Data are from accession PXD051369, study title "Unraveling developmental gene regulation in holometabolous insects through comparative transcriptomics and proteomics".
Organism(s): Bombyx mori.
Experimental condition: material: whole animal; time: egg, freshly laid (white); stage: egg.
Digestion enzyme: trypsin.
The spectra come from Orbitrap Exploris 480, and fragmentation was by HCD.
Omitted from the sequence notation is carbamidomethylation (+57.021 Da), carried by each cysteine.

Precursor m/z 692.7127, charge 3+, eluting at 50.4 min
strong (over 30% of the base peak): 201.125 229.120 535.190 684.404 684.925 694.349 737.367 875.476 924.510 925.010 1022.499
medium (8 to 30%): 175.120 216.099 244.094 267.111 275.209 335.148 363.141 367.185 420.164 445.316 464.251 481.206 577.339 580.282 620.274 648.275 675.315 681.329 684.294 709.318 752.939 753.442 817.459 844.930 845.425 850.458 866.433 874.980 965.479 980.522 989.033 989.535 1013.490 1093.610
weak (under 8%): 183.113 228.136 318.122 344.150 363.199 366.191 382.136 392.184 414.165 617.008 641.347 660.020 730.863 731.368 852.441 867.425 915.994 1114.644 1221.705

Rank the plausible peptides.
VEVDEHPRPQTTLEGLKK
How sure: 0.99

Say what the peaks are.
229.120	b2
201.125	a2
925.010	y16++ iso1
875.476	y15++ iso1
924.510	y16++
684.404	y12++
874.980	y15++
275.209	y2
753.442	y13++ iso1
752.939	y13++
817.459	y14++
845.425	b15++ iso1
980.522	y17-NH3++
681.329	a6
445.316	y4
989.033	y17++
709.318	b6
844.930	b15++
481.206	int VDEH
344.150	int EVD
915.994	y16-NH3++
382.136	int DEH
1114.644	y10

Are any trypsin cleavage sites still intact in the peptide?
n = 1; after K17.

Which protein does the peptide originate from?
Putative acetyl transferase (Bmat1, C6L8Q2), residues 219 to 236.

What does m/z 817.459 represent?
What appears at m/z 817.459 is y14++, namely the last 14 residues (EHPRPQTTLEGLKK), charge 2+.